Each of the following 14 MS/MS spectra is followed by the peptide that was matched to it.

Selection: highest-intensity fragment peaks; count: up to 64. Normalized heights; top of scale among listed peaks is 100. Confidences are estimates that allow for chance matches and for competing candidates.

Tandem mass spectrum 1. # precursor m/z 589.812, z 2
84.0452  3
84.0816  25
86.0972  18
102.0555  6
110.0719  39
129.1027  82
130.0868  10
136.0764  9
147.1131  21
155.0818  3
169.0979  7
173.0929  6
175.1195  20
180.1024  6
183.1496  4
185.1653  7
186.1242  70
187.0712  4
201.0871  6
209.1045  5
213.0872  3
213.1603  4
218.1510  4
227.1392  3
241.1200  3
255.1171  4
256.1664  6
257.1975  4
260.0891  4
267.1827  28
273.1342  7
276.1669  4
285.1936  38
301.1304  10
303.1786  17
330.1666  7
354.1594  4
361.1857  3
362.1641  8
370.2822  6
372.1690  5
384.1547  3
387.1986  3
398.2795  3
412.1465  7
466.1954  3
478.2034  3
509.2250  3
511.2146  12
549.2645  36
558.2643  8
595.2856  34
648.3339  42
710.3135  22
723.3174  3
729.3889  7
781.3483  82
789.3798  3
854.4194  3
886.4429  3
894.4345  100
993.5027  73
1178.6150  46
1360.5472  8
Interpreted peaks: 84.0452 (Imm-E-H2O) | 84.0816 (Imm-K-NH3) | 86.0972 (Imm-L/I) | 102.0555 (Imm-E) | 136.0764 (Imm-Y) | 169.0979 (b2-NH3) | 175.1195 (y1) | 185.1653 (internal-VI-CO) | 186.1242 (b2) | 187.0712 (internal-AD) | 213.1603 (internal-VI) | 257.1975 (a3) | 267.1827 (b3-H2O) | 285.1936 (b3) | 303.1786 (y2) | 370.2822 (a4) | 398.2795 (b4) | 595.2856 (y4) | 710.3135 (y5) | 729.3889 (b7-H2O) | 781.3483 (y6) | 894.4345 (y7) | 993.5027 (y8) | 1178.6150 (precursor)
Plausible peptides:
1. GKVIADYEQR, 99%

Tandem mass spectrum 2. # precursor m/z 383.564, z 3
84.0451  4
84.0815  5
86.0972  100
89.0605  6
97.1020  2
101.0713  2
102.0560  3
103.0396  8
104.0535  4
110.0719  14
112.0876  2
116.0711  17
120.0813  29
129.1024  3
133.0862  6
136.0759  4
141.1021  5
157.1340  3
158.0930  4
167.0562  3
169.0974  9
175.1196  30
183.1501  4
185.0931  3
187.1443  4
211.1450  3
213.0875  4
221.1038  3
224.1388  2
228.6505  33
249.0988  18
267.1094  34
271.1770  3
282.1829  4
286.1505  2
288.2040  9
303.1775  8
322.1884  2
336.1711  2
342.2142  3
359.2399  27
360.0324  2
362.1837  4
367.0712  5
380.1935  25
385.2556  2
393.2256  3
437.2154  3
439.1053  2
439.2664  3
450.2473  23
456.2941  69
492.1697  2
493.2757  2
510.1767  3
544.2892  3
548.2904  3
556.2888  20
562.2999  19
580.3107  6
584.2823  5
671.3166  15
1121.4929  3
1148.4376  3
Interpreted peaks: 84.0451 (Imm-E-H2O) | 86.0972 (Imm-L/I) | 102.0560 (a1) | 110.0719 (Imm-H) | 112.0876 (Imm-R-NH3) | 141.1021 (internal-PA-CO) | 158.0930 (y1-NH3) | 169.0974 (internal-PA) | 175.1196 (y1) | 183.1501 (internal-LP-CO) | 211.1450 (internal-LP) | 228.6505 (y4++) | 249.0988 (b2-H2O) | 267.1094 (b2) | 271.1770 (y2-NH3) | 282.1829 (internal-LPA) | 288.2040 (y2) | 342.2142 (y3-NH3) | 359.2399 (y3) | 362.1837 (b3-H2O) | 380.1935 (b3) | 385.2556 (y7++) | 439.2664 (y4-NH3) | 456.2941 (y4) | 493.2757 (b4) | 562.2999 (b5-H2O) | 580.3107 (b5)
Plausible peptides:
1. EHIISLPAIR, 99%

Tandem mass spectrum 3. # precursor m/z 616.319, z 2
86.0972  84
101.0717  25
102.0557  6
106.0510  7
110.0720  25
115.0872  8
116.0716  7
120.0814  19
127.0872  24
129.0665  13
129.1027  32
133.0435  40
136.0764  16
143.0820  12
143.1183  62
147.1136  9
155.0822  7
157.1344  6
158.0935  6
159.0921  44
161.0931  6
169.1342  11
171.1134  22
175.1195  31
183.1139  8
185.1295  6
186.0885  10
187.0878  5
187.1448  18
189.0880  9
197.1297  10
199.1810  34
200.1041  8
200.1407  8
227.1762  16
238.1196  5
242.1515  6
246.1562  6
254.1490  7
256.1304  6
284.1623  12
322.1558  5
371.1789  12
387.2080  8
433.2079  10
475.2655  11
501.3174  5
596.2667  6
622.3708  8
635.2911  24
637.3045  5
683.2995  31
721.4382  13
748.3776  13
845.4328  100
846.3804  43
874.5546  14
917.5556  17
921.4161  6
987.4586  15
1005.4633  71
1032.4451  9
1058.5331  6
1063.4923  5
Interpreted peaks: 86.0972 (Imm-L/I) | 133.0435 (Imm-C(cam)) | 158.0935 (y1-NH3) | 175.1195 (y1) | 199.1810 (a2) | 227.1762 (b2) | 246.1562 (y2) | 371.1789 (internal-IC(cam)P) | 387.2080 (b3) | 475.2655 (y5) | 635.2911 (y6) | 748.3776 (y7) | 845.4328 (y8) | 987.4586 (y9-H2O) | 1005.4633 (y9)
Plausible peptides:
1. LIC(cam)PIC(cam)SAAAR, 99%

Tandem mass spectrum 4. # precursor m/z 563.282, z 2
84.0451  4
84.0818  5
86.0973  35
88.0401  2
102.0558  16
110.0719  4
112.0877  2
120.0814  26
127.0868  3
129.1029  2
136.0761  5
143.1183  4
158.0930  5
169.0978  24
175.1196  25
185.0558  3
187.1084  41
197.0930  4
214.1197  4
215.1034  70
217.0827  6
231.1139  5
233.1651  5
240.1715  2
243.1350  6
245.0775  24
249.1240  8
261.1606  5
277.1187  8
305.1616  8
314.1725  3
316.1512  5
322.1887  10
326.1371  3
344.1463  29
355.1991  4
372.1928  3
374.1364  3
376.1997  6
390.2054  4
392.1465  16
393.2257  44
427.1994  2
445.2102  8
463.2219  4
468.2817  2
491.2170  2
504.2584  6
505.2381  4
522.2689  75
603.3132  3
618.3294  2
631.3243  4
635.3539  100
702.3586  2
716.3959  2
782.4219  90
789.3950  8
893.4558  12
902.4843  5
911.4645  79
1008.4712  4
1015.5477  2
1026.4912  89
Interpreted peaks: 84.0451 (Imm-E-H2O) | 86.0973 (Imm-L/I) | 88.0401 (Imm-D) | 102.0558 (Imm-E) | 112.0877 (Imm-R-NH3) | 120.0814 (Imm-F) | 158.0930 (y1-NH3) | 175.1196 (y1) | 187.1084 (a2) | 197.0930 (b2-H2O) | 215.1034 (b2) | 217.0827 (internal-DE-CO) | 233.1651 (internal-FL-CO) | 243.1350 (internal-LE) | 245.0775 (internal-DE) | 249.1240 (internal-EF-CO) | 261.1606 (internal-FL) | 277.1187 (internal-EF) | 305.1616 (y2-NH3) | 314.1725 (internal-LEA) | 316.1512 (a3) | 322.1887 (y2) | 326.1371 (b3-H2O) | 344.1463 (b3) | 372.1928 (internal-EFL-H2O) | 374.1364 (internal-DEF-H2O) | 376.1997 (y3-NH3) | 390.2054 (internal-EFL) | 392.1465 (internal-DEF) | 393.2257 (y3) | 463.2219 (a4) | 491.2170 (b4) | 504.2584 (y4-H2O) | 505.2381 (y4-NH3) | 522.2689 (y4) | 618.3294 (y5-NH3) | 635.3539 (y5) | 782.4219 (y6) | 893.4558 (y7-H2O) | 911.4645 (y7) | 1026.4912 (y8)
Plausible peptides:
1. VDEFLEAFR, 99%

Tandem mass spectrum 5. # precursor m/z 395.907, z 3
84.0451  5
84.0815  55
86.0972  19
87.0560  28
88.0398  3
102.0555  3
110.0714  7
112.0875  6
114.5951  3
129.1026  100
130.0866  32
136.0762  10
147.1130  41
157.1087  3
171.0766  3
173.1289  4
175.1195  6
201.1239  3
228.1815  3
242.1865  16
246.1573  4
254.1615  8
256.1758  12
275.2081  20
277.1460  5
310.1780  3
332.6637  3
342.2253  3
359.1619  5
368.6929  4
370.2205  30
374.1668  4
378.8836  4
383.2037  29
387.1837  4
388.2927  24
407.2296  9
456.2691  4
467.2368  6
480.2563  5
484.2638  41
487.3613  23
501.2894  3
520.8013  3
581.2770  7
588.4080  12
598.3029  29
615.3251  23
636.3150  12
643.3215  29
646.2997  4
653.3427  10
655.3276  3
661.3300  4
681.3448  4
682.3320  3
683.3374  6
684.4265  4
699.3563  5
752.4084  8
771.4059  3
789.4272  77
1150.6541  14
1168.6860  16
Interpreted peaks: 84.0815 (Imm-K-NH3) | 86.0972 (Imm-L/I) | 87.0560 (Imm-N) | 112.0875 (Imm-R-NH3) | 129.1026 (y1-H2O) | 130.0866 (y1-NH3) | 147.1130 (y1) | 228.1815 (a2) | 256.1758 (b2) | 275.2081 (y2) | 342.2253 (a3) | 370.2205 (b3) | 388.2927 (y3) | 456.2691 (a4) | 467.2368 (b4-NH3) | 484.2638 (b4) | 487.3613 (y4) | 581.2770 (b5-NH3) | 588.4080 (y5) | 598.3029 (b5) | 681.3448 (b6-H2O) | 682.3320 (b6-NH3) | 699.3563 (b6)
Plausible peptides:
1. RVNNNTVLKK, 99%

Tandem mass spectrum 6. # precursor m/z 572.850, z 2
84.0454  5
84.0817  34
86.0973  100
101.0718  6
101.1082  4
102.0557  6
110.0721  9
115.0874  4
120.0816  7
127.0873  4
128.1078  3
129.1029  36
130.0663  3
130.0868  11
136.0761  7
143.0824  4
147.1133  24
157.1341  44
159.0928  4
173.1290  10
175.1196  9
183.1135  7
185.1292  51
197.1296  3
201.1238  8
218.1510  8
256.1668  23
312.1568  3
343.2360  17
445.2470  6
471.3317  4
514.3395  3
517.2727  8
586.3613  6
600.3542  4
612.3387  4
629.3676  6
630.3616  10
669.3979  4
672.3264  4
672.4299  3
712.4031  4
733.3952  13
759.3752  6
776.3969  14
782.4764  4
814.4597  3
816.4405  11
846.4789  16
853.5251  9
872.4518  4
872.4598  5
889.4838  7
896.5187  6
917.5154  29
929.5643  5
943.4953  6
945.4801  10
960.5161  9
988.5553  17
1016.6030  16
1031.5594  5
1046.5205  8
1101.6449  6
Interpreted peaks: 84.0454 (Imm-E-H2O) | 84.0817 (Imm-K-NH3) | 86.0973 (Imm-L/I) | 101.1082 (a1) | 102.0557 (Imm-E) | 129.1029 (y1-H2O) | 130.0868 (y1-NH3) | 147.1133 (y1) | 201.1238 (y2-NH3) | 218.1510 (y2) | 586.3613 (b6) | 672.4299 (y6) | 814.4597 (b8) | 929.5643 (y9) | 1016.6030 (y10)
Plausible peptides:
1. KSASVLVELAK, 99%

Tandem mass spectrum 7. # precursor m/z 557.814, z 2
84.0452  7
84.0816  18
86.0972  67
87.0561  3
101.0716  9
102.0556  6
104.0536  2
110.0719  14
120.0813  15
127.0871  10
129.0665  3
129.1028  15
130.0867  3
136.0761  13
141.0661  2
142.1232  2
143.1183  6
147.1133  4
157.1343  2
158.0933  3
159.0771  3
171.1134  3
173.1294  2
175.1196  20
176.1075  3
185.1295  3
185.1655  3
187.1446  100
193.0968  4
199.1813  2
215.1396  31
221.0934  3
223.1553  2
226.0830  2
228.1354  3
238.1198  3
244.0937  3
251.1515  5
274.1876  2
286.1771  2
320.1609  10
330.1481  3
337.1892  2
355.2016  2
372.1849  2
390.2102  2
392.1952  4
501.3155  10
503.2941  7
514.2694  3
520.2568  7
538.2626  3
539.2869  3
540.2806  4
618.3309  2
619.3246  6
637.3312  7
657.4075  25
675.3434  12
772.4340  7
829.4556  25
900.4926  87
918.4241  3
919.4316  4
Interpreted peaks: 86.0972 (Imm-L/I) | 87.0561 (Imm-N) | 101.0716 (internal-AG-CO) | 129.0665 (internal-AG) | 157.1343 (internal-IA-CO) | 158.0933 (y1-NH3) | 175.1196 (y1) | 185.1295 (internal-IA) | 187.1446 (a2) | 215.1396 (b2) | 228.1354 (internal-LN) | 244.0937 (internal-AGD) | 274.1876 (y2) | 286.1771 (b3) | 501.3155 (y4) | 657.4075 (y6) | 772.4340 (y7) | 829.4556 (y8) | 900.4926 (y9)
Plausible peptides:
1. TIAGDGVLNVR, 99%

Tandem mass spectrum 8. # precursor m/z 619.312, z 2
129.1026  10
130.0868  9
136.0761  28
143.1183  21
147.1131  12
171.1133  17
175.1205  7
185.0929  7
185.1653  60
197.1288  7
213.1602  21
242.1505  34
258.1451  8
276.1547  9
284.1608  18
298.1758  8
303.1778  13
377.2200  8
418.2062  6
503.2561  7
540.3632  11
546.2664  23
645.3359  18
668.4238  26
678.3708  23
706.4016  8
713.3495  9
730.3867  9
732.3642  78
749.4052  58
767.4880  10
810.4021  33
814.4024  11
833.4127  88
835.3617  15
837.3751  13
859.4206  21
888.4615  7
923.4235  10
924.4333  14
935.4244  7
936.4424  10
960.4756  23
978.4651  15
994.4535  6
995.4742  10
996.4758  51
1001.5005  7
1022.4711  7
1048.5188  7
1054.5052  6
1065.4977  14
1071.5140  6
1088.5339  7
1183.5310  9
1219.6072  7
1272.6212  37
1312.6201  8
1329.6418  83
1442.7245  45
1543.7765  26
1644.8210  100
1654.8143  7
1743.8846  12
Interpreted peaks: 136.0761 (Imm-Y) | 175.1205 (y1) | 242.1505 (b3) | 303.1778 (y3) | 418.2062 (y4) | 546.2664 (y5) | 645.3359 (y6) | 732.3642 (y7) | 833.4127 (y8) | 978.4651 (y9-H2O) | 996.4758 (y9)
Plausible peptides:
1. AGLYTSVQDAGR, 99%

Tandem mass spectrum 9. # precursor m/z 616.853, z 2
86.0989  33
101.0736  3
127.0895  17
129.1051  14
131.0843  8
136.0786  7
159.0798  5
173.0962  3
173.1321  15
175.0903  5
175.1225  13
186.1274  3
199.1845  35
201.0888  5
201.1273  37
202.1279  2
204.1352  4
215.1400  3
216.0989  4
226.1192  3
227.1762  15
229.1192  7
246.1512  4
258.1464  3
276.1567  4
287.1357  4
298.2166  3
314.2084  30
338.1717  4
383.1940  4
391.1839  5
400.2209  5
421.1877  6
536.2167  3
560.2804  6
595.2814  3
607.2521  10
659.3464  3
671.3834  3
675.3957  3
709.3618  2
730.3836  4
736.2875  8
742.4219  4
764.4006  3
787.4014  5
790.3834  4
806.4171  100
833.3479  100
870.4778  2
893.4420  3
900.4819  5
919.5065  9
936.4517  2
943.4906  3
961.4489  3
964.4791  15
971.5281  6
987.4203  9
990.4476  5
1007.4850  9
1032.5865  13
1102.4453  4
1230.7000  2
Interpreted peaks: 86.0989 (Imm-L/I) | 136.0786 (Imm-Y) | 201.1273 (b2) | 314.2084 (b3) | 709.3618 (y5) | 806.4171 (y6) | 919.5065 (y7) | 1032.5865 (y8)
Plausible peptides:
1. TVLIPYENKR, 90%

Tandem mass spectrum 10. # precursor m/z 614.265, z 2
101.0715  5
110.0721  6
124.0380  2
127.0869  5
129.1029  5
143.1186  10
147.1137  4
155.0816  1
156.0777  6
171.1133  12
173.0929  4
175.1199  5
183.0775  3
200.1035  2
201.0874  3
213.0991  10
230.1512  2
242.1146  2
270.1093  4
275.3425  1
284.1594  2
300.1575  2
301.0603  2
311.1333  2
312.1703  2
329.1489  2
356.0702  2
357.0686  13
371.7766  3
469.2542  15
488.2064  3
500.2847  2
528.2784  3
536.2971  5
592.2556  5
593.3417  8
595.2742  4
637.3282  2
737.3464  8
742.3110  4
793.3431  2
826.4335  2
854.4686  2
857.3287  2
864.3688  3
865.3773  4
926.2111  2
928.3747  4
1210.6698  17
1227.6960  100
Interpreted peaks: 129.1029 (y1-H2O) | 143.1186 (a2) | 147.1137 (y1) | 171.1133 (b2) | 300.1575 (b3) | 595.2742 (y5) | 742.3110 (y6) | 793.3431 (y7-CH4SO) | 857.3287 (y7) | 928.3747 (y8)
Plausible peptides:
1. VAEADM(ox)ATM(ox)EK, 90%

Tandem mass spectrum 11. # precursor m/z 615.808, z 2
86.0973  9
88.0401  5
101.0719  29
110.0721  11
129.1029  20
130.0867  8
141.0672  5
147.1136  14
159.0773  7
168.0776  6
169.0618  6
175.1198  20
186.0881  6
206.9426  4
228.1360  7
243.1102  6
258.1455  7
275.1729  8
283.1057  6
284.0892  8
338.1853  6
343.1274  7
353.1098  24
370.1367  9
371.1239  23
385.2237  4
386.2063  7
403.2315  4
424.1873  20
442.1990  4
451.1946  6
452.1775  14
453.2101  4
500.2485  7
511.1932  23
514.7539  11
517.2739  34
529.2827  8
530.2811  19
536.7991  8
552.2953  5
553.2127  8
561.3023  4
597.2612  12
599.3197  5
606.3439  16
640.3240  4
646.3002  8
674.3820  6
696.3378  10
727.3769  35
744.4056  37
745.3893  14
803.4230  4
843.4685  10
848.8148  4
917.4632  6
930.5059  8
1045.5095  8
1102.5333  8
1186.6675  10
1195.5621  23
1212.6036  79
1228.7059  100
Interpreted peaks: 88.0401 (Imm-D) | 101.0719 (a1) | 129.1029 (y1-H2O) | 130.0867 (y1-NH3) | 147.1136 (y1) | 168.0776 (b2-H2O) | 169.0618 (b2-NH3) | 186.0881 (b2) | 258.1455 (y2-NH3) | 275.1729 (y2) | 283.1057 (b3-H2O) | 284.0892 (b3-NH3) | 370.1367 (b4-H2O) | 371.1239 (b4-NH3) | 385.2237 (y3-H2O) | 386.2063 (y3-NH3) | 403.2315 (y3) | 500.2485 (y4-NH3) | 514.7539 (y9-NH3++) | 517.2739 (y4) | 597.2612 (b6-H2O) | 599.3197 (y5-NH3) | 696.3378 (b7-H2O) | 727.3769 (y6-NH3) | 744.4056 (y6) | 843.4685 (y7) | 930.5059 (y8)
Plausible peptides:
1. QGDSVQVNQQK, 99%

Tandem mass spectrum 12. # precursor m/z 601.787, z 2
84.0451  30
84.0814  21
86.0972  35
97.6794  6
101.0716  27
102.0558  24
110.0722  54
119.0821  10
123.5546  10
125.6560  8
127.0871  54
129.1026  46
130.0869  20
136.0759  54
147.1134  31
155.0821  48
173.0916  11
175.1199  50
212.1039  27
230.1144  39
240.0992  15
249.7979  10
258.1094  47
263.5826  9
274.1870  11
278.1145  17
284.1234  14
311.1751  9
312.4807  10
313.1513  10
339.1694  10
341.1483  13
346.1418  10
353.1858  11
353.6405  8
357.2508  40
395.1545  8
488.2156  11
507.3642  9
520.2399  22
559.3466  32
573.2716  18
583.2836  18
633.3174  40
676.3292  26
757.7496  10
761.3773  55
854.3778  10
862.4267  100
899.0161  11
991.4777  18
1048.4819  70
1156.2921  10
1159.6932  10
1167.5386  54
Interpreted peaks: 84.0451 (Imm-E-H2O) | 86.0972 (Imm-L/I) | 101.0716 (Imm-Q) | 102.0558 (Imm-E) | 127.0871 (a2) | 155.0821 (b2) | 175.1199 (y1) | 212.1039 (b3) | 284.1234 (internal-PGE) | 313.1513 (a4) | 341.1483 (b4) | 520.2399 (y4) | 573.2716 (y10++) | 633.3174 (y5) | 761.3773 (y6) | 862.4267 (y7) | 991.4777 (y8) | 1048.4819 (y9)
Plausible peptides:
1. GPGETQLETDR, 99%

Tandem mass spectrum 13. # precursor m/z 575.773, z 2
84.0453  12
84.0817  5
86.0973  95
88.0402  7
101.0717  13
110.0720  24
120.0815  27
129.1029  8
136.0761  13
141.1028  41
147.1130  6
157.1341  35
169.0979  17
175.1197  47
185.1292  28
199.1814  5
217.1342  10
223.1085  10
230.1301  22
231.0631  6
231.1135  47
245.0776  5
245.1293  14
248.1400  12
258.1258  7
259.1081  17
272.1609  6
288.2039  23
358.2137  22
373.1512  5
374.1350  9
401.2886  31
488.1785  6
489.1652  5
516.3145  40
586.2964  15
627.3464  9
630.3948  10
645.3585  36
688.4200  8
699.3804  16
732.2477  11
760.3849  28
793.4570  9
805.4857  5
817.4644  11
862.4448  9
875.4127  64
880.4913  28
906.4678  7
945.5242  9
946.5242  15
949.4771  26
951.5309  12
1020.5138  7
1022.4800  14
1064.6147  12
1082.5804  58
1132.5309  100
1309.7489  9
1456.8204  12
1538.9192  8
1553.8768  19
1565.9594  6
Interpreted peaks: 84.0453 (Imm-E-H2O) | 86.0973 (Imm-L/I) | 88.0402 (Imm-D) | 101.0717 (a1) | 120.0815 (Imm-F) | 175.1197 (y1) | 248.1400 (a2) | 258.1258 (b2-H2O) | 259.1081 (b2-NH3) | 288.2039 (y2) | 373.1512 (b3-H2O) | 374.1350 (b3-NH3) | 401.2886 (y3) | 488.1785 (b4-H2O) | 489.1652 (b4-NH3) | 516.3145 (y4) | 627.3464 (y5-H2O) | 645.3585 (y5) | 732.2477 (b6-H2O) | 760.3849 (y6) | 875.4127 (y7) | 1022.4800 (y8)
Plausible peptides:
1. QFDDEDILR, 99%

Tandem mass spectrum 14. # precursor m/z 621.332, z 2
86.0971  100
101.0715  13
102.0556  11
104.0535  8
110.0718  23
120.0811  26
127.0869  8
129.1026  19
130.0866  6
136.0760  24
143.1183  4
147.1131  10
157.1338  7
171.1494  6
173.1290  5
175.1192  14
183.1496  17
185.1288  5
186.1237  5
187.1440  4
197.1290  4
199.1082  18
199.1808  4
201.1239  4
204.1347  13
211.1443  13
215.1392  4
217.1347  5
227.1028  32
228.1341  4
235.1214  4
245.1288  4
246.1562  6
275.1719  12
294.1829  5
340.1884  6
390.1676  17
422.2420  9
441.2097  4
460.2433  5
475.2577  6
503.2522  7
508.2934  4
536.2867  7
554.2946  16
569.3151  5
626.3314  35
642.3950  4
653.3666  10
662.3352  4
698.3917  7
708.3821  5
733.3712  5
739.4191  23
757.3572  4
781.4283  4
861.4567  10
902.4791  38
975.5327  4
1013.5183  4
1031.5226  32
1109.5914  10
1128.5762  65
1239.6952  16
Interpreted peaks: 86.0971 (Imm-L/I) | 102.0556 (Imm-E) | 120.0811 (Imm-F) | 129.1026 (y1-H2O) | 130.0866 (y1-NH3) | 136.0760 (Imm-Y) | 147.1131 (y1) | 183.1496 (a2) | 186.1237 (y2-H2O) | 199.1082 (internal-PE-CO) | 204.1347 (y2) | 211.1443 (b2) | 227.1028 (internal-PE) | 275.1719 (y3) | 340.1884 (b3) | 390.1676 (internal-PEY) | 422.2420 (y4) | 475.2577 (a4) | 503.2522 (b4) | 569.3151 (y5) | 626.3314 (y6) | 739.4191 (y7) | 902.4791 (y8) | 1013.5183 (y9-H2O) | 1031.5226 (y9) | 1128.5762 (y10)
Plausible peptides:
1. LPEYLGFFAGK, 99%

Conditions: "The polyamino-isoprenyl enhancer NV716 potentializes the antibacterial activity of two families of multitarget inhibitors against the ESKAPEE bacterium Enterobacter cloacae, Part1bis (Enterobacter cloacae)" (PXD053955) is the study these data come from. The sample material stems from Enterobacter cloacae. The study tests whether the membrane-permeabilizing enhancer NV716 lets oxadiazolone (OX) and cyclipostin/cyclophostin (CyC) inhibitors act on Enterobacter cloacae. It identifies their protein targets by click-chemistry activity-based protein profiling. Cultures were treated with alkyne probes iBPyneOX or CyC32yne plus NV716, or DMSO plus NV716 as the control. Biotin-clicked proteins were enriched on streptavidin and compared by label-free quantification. The digestion used trypsin. Data were collected on Q Exactive Plus. Processing: isotope clusters collapsed and converted to charge 1; other peaks left as measured.